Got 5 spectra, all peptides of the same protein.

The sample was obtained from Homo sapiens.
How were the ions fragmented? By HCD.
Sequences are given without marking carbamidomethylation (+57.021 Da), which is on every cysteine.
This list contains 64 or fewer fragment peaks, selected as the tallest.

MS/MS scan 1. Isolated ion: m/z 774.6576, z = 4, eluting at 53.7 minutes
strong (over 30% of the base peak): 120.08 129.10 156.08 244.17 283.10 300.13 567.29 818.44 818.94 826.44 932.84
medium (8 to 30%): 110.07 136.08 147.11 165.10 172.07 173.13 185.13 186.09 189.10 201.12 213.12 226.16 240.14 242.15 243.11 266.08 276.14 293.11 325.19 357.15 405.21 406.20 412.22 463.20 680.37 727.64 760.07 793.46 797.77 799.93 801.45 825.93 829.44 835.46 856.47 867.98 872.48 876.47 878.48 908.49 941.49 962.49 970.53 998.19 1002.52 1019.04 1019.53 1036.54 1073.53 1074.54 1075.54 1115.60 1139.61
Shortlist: {"NGQYELIIQLHEKEQHVQDIIPINSH": "firm, 99%"}
Fragment matches: 110.07 [H immonium], 136.08 [Y immonium], 156.08 [y1], 172.07 [b2], 186.09 [GQ internal], 242.15 [IQ internal], 243.11 [y2], 283.10 [b3-NH3], 293.11 [YE internal], 300.13 [b3], 325.19 [PIN internal], 357.15 [y3], 406.20 [YEL internal], 412.22 [PINS internal], 463.20 [b4], 567.29 [y5], 680.37 [y6], 760.07 [y19 3+], 793.46 [y7], 797.77 [y20 3+], 829.44 [y14 2+], 835.46 [y21 3+], 878.48 [y22 3+], 908.49 [y8], 932.84 [y23 3+], 962.49 [y16 2+], 1019.04 [y17 2+], 1019.53 [y9-NH3], 1036.54 [y9], 1074.54 [y18-NH3 2+], 1139.61 [y19 2+]

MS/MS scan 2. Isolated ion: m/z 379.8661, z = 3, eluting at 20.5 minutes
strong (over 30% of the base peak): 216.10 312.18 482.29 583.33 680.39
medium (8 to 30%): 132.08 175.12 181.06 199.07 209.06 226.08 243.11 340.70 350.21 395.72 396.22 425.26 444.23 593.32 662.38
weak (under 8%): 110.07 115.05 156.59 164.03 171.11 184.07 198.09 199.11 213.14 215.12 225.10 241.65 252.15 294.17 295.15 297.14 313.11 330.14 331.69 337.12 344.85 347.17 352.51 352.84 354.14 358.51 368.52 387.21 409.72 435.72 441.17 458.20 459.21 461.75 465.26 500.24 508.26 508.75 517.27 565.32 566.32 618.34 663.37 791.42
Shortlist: {"SQNQPTGIHR": "firm, 99%"}
Fragment matches: 110.07 [H immonium], 156.59 [y2 2+], 171.11 [GI internal], 175.12 [y1], 198.09 [b2-H2O], 199.07 [b2-NH3], 199.11 [PT internal], 213.14 [y3 2+], 215.12 [QN-CO internal], 216.10 [b2], 241.65 [y4 2+], 243.11 [QN internal], 294.17 [y2-H2O], 295.15 [y2-NH3], 312.18 [y2], 313.11 [b3-NH3], 330.14 [b3], 331.69 [y6-H2O 2+], 340.70 [y6 2+], 395.72 [y7-H2O 2+], 396.22 [y7-NH3 2+], 425.26 [y3], 441.17 [b4-NH3], 458.20 [b4], 461.75 [y8 2+], 465.26 [y4-NH3], 482.29 [y4], 517.27 [y9-NH3 2+], 565.32 [y5-H2O], 583.33 [y5], 662.38 [y6-H2O], 680.39 [y6], 791.42 [y7-NH3]

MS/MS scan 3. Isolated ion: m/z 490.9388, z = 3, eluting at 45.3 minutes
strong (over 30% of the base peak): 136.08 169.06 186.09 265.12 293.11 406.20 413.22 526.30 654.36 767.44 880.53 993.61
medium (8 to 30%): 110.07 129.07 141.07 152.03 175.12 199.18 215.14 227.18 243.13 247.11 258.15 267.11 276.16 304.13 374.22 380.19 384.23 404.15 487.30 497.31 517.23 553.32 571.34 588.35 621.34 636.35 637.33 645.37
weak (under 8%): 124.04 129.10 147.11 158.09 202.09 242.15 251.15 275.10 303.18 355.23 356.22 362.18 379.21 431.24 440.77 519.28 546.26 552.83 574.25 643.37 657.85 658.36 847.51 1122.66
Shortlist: {"GQYELIIQLHEK": "firm, 99%"}
Fragment matches: 110.07 [H immonium], 129.10 [y1-H2O], 136.08 [Y immonium], 147.11 [y1], 158.09 [a2], 169.06 [b2-NH3], 186.09 [b2], 199.18 [LI-CO internal], 215.14 [EL-CO internal], 227.18 [LI internal], 242.15 [IQ internal], 243.13 [EL internal], 251.15 [LH internal], 258.15 [y2-H2O], 265.12 [YE-CO internal], 267.11 [HE internal], 275.10 [YE-H2O internal], 276.16 [y2], 293.11 [YE internal], 355.23 [IIQ internal], 356.22 [ELI internal], 362.18 [LHE-H2O internal], 379.21 [QLH internal], 380.19 [LHE internal], 384.23 [y6 2+], 406.20 [YEL internal], 413.22 [y3], 440.77 [y7 2+], 497.31 [y8 2+], 519.28 [YELI internal], 526.30 [y4], 552.83 [y9-H2O 2+], 553.32 [y9-NH3 2+], 574.25 [b5-NH3], 636.35 [y5-H2O], 637.33 [y5-NH3], 643.37 [y10 2+], 654.36 [y5], 767.44 [y6], 880.53 [y7], 993.61 [y8], 1122.66 [y9]

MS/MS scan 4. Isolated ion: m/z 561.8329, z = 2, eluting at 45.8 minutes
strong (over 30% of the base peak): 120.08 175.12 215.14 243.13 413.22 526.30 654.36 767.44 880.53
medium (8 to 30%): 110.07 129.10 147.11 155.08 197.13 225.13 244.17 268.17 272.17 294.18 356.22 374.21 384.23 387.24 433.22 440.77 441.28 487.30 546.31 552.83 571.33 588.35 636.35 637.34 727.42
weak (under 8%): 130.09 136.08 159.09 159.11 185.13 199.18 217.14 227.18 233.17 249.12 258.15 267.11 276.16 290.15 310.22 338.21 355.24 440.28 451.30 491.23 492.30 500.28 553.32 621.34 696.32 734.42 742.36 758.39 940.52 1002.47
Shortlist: {"ELIIQLHEK": "firm, 99%"}
Fragment matches: 110.07 [H immonium], 129.10 [y1-H2O], 130.09 [y1-NH3], 147.11 [y1], 199.18 [LI-CO internal], 215.14 [a2], 225.13 [b2-H2O], 227.18 [LI internal], 243.13 [b2], 258.15 [y2-H2O], 267.11 [HE internal], 276.16 [y2], 338.21 [b3-H2O], 355.24 [IIQ internal], 356.22 [b3], 384.23 [y6 2+], 413.22 [y3], 440.77 [y7 2+], 451.30 [b4-H2O], 492.30 [IQLH internal], 526.30 [y4], 552.83 [precursor-H2O 2+], 553.32 [precursor-NH3 2+], 636.35 [y5-H2O], 637.34 [y5-NH3], 654.36 [y5], 767.44 [y6], 880.53 [y7]

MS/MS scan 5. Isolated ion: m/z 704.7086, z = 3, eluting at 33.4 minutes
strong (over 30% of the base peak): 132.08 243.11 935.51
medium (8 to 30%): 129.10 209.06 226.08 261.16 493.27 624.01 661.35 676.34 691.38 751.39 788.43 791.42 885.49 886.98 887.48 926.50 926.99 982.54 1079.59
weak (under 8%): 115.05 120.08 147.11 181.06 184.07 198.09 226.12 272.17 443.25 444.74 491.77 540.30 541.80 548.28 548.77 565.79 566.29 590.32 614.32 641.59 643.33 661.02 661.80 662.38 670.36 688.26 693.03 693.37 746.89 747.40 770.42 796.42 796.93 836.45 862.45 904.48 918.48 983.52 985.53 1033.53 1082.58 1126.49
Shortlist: {"NQPTGIHREPPPPPFSVNK": "firm, 99%"}
Fragment matches: 120.08 [F immonium], 129.10 [y1-H2O], 147.11 [y1], 226.08 [b2-NH3], 226.12 [QP internal], 243.11 [b2], 261.16 [y2], 443.25 [y8 2+], 491.77 [y9 2+], 540.30 [y10 2+], 565.79 [b10 2+], 566.29 [b10 2+ isotope], 614.32 [b11 2+], 624.01 [y17 3+], 662.38 [PTGIHR internal], 691.38 [y6], 751.39 [y13 2+], 770.42 [y7-H2O], 788.43 [y7], 836.45 [y15 2+], 885.49 [y8], 886.98 [y16 2+], 887.48 [y16 2+ isotope], 904.48 [b8], 926.50 [y17-H2O 2+], 926.99 [y17-NH3 2+], 935.51 [y17 2+], 982.54 [y9], 1033.53 [b9], 1079.59 [y10]

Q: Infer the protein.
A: Inositol polyphosphate 5-phosphatase OCRL (OCRL, Q01968).

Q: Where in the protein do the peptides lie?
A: NGQYELIIQLHEKEQHVQDIIPINSH (36-61), GQYELIIQLHEK (37-48), ELIIQLHEK (40-48), SQNQPTGIHR (166-175), NQPTGIHREPPPPPFSVNK (168-186).

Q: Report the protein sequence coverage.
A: 47 of 901 residues; coverage 5%.